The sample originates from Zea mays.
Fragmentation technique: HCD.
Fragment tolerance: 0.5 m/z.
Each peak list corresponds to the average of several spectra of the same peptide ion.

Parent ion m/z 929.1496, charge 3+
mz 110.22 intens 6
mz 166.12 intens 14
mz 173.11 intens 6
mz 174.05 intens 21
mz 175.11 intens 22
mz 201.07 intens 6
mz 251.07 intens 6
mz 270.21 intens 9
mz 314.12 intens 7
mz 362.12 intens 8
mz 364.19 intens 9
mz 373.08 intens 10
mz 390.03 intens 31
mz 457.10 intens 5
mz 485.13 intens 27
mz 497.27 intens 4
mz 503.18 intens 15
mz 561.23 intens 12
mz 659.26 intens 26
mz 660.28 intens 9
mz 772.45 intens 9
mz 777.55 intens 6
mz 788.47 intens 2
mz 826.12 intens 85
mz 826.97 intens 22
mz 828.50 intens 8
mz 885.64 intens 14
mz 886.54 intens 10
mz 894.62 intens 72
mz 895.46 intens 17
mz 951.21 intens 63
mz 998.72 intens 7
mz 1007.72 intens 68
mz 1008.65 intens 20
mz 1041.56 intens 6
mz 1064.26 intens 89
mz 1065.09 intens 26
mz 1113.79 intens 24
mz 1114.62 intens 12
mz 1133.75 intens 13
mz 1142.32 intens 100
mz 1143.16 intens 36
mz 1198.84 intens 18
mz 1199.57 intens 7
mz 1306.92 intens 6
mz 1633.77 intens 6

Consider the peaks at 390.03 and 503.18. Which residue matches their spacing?
The distance between the peaks is 113.15, which fits the residue mass of leucine or isoleucine (L/I), 113.08.

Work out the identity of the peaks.
imm. H 110.22, y2++ 166.12, b1 174.05, y1 175.11, y2-NH3 314.12, a3 362.12, b3-NH3 373.08, b3 390.03, b4-H2O 485.13, b4 503.18, b6 659.26, b6 isotope 660.28, b7 772.45, y12++ 777.55, y13++ 826.12, y21+++ 828.50, y14-H2O++ or b8 885.64, y14++ 894.62, y15++ 951.21, y16++ 1007.72, y8-NH3 1041.56, y17++ 1064.26, y18++ 1113.79, y19++ 1142.32, y20++ 1198.84, y22++ 1306.92, y13-NH3 1633.77

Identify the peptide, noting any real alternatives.
[+42.0106]-MESLGVLLLHPFNAYLEQELDRR
Chance of being right: 99%